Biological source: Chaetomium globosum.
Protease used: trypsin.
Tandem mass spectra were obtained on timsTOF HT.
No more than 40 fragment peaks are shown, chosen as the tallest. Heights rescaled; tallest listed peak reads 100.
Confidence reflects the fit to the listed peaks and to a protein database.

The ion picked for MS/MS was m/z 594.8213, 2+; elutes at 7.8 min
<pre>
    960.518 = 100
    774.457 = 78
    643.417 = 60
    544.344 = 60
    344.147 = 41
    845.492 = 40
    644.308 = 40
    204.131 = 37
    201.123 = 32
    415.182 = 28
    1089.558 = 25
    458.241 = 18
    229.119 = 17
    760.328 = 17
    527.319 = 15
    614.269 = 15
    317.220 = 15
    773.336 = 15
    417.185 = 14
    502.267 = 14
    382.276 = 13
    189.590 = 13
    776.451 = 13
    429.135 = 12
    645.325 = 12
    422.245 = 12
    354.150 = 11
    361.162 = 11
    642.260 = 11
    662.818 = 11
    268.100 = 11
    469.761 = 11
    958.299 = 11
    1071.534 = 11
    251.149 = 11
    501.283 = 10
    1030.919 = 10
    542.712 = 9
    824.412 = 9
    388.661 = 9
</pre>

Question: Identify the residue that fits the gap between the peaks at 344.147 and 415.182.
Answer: Difference 71.035, in line with alanine (A) (residue mass 71.037).

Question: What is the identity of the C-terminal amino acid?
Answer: It is lysine (K).

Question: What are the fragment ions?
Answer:
204.131 → y2 +GK
317.220 → y3 +I
544.344 → y5 +NL
643.417 → y6 +V
774.457 → y7 +M
845.492 → y8 +A
960.518 → y9 +D
1089.558 → y10 +E
229.119 → b2 +VE
344.147 → b3 +D
415.182 → b4 +A
527.319 → y5-NH3
1071.534 → y10-H2O
201.123 → a2
458.241 → int. MVNL

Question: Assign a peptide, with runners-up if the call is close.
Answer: VEDAMVNLIGK, 99%